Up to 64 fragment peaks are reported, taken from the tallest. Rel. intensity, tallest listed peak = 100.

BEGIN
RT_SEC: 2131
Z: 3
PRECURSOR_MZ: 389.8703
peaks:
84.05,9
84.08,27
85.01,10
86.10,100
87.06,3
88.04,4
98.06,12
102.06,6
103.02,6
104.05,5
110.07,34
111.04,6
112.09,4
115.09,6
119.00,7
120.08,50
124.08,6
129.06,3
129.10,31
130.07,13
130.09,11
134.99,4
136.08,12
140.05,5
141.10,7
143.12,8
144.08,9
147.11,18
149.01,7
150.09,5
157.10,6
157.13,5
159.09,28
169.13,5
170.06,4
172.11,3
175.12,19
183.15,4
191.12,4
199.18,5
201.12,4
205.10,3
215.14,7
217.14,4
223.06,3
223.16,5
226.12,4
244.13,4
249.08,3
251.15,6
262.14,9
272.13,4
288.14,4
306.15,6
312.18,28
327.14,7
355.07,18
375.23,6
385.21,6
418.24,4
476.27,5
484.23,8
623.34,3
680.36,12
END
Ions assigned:
- y1+ +R, 175.12
- y2+ +H, 312.18
- y4+ +GD, 484.23
- b2+ +QE(+14.02), 272.13
- b3+ +I, 385.21
- y3-H2O++, 205.10
- y5-NH3++, 327.14
- a2+, 244.13
- immonium Q-NH3, 84.05
- immonium L/I, 86.10
- immonium D, 88.04
- immonium H, 110.07
- immonium R-NH3, 112.09
- immonium W, 159.09
Hits:
  QE(+14.02)IIWGDHR (speculative, 15%)
  TINTRTMSDK selected as M+1 (speculative, 15%)
The fragments do not clearly separate these candidates.
Neutral mass: 1166.589 Da

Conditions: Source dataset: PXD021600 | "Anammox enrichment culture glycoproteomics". Species in the dataset: Candidatus Kuenenia stuttgartensis and Candidatus Brocadia sapporoensis. The protein sample was treated with trypsin for digestion. Mass spectrometer: Q Exactive. Fragmentation method: HCD.